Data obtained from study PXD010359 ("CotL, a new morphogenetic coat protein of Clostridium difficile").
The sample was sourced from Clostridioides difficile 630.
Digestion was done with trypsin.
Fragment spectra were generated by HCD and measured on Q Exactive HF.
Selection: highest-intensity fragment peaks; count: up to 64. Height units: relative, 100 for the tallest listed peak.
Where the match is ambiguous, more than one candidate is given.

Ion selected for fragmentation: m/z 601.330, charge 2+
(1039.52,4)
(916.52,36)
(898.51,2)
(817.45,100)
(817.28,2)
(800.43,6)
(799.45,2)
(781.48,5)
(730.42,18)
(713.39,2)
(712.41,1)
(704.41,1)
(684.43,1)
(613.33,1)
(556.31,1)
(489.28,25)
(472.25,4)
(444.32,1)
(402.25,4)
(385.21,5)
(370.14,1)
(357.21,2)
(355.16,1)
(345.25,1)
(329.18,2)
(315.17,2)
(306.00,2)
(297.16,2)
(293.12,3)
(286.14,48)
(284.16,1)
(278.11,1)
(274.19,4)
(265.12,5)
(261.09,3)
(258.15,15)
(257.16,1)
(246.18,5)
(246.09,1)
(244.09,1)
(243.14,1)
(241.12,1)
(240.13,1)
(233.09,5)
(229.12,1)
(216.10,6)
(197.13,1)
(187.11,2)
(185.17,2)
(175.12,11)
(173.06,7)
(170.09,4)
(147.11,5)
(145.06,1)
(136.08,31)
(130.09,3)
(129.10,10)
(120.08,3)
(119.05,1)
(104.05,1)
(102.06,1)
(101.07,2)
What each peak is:
101.07 → immonium Q
145.06 → a2
173.06 → b2
175.12 → y1
187.11 → int VS
216.10 → int SQ
257.16 → y2-NH3
258.15 → a3
274.19 → y2
286.14 → b3
297.16 → int VSQ-H2O
315.17 → int VSQ
329.18 → int SQI
357.21 → a4
385.21 → b4
402.25 → y3
472.25 → y4-NH3
489.28 → y4
712.41 → y6-H2O
730.42 → y6
799.45 → y7-H2O
817.45 → y7
898.51 → y8-H2O
916.52 → y8
Ranked matches:
* DGLVSQISQVR (99%)
Calculated monoisotopic mass: 1200.6463 Da
Share of listed intensity explained: 71%
From protein: DegV family protein (CD630_05670, Q189B0)
Taxon: Clostridioides difficile
Stretches of unproven order: D1-G2, Q6-I7